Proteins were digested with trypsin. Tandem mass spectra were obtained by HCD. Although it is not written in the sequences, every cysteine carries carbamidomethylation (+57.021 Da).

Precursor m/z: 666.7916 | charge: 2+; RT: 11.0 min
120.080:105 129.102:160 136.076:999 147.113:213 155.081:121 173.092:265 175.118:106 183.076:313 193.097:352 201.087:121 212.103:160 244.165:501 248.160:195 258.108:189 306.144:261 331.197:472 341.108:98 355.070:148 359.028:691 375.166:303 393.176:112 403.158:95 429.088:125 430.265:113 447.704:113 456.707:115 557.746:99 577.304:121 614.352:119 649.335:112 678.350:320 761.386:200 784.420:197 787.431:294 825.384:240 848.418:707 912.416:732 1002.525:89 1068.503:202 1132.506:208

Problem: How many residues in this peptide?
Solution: A total of 12 residues.

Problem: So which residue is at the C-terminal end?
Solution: Lysine (K).

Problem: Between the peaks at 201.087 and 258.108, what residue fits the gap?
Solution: Measured gap 57.021 versus residue mass 57.021: a match to glycine (G).

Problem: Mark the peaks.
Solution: 136.08 imm Y; 912.42 y8; 848.42 y8-CH4SO; 244.17 y2; 331.20 y3; 678.35 y6; 183.08 b2-H2O; 173.09 a2; 825.38 y7; 147.11 y1; 1132.51 y10; 1068.50 y10-CH4SO; 761.39 y7-CH4SO; 258.11 b3; 129.10 y1-H2O; 201.09 b2; 577.30 y5; 614.35 y6-CH4SO; 456.71 y8++; 447.70 y8-H2O++; 430.27 y4; 557.75 y10-H2O++; 403.16 b4-H2O

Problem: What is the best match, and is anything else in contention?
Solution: EAGYSM(ox)TM(ox)VSPK, probability 99%

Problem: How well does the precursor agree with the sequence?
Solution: Using the theoretical m/z of 666.7941, one obtains an error of -3.8 ppm.

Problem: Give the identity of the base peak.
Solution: mz=136.076; ion=imm Y; description=the immonium ion of tyrosine

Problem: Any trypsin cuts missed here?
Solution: No missed cleavages.